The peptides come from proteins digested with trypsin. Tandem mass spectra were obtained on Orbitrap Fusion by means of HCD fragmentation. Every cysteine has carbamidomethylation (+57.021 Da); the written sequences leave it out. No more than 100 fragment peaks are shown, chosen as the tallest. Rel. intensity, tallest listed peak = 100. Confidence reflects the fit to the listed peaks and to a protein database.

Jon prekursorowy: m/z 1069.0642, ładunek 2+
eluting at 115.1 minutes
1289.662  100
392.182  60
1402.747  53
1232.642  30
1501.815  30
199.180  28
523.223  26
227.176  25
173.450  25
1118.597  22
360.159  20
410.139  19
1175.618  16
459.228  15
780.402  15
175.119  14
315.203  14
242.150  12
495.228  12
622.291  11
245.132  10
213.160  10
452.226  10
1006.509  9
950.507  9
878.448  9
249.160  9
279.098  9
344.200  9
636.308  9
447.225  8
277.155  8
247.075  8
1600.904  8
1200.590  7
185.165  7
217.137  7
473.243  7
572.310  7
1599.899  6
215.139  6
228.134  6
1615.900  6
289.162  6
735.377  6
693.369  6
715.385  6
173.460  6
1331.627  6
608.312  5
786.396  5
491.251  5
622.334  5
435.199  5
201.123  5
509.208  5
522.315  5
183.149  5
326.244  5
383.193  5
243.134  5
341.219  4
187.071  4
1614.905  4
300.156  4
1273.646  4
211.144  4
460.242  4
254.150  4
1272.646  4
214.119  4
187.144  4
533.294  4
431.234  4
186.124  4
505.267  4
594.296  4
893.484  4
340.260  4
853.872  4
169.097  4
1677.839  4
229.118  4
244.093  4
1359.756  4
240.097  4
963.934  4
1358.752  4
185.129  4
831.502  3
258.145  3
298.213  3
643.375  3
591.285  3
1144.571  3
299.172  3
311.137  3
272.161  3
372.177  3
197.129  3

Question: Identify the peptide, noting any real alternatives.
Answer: IYDMIVIGGGPAGLSAGIYGGR
Certainty: confident, 99%
Runners-up: none close

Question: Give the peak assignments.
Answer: 1289.662: y15 | 392.182: b3 | 1402.747: y16 | 1232.642: y14 | 1501.815: y17 | 523.223: b4 | 1118.597: y12 | 360.159: int DMI | 410.139: int YDM | 1175.618: y13 | 459.228: int DMIV | 780.402: y8 | 175.119: y1 | 242.150: int AGL | 495.228: a4 | 245.132: int MI | 213.160: int IV | 452.226: y4 | 950.507: y10 | 249.160: a2 | 279.098: int YD | 344.200: int MIV | 636.308: b5 | 277.155: b2 | 247.075: int DM | 185.165: int IV-CO | 217.137: int MI-CO | 228.134: int IGG | 1615.900: y18 iso1 | 289.162: y3 | 735.377: b6 | 693.369: y7 | 608.312: y14-NH3²⁺ | 622.334: y6 | 435.199: y4-NH3 | 201.123: int LS | 326.244: int IVI | 1614.905: y18 | 1273.646: y15-NH3 iso1 | 254.150: int LSA-H2O | 1272.646: y15-NH3 | 893.484: y9 | 169.097: int PA | 258.145: int GLS | 272.161: int LSA

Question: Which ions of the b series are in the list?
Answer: b2, b3, b4, b5 and b6.

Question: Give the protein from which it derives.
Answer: Putative alkyl hydroperoxide reductase F subunit (trxB, D5RDF1), residues 4 to 25.